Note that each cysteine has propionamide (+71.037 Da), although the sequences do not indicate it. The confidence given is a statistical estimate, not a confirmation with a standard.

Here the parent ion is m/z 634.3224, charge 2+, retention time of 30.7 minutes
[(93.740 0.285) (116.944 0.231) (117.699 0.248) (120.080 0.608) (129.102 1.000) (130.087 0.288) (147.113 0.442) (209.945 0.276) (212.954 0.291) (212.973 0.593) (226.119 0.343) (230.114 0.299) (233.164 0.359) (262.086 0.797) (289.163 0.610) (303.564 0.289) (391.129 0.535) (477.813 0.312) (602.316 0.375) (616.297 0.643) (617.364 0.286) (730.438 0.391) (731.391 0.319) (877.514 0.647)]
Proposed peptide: M[Oxidation]NEFLENVKK, confident, 99%
Modified residues: oxidation on M1
Monoisotopic mass: 1266.6278 Da
Intensity explained: 44%
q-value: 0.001
Protein's organism: Bos taurus
Residues whose order the peaks leave open: M1-N2, F4-L5, E6-K9
Ion assignments:
y1 147.113
y5 617.364
y7 877.514
b2 262.086
b3 391.129
y1-18 129.102
y1-17 130.087
immonium F 120.080

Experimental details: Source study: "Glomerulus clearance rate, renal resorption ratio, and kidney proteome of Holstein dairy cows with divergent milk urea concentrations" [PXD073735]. Taxonomy: Bos taurus. The sample: strain: German Holstein; material: kidney cortex and medulla; medium: total mixed ration, 15% crude protein. Digest: trypsin. The mass spectrometer was Q Exactive HF.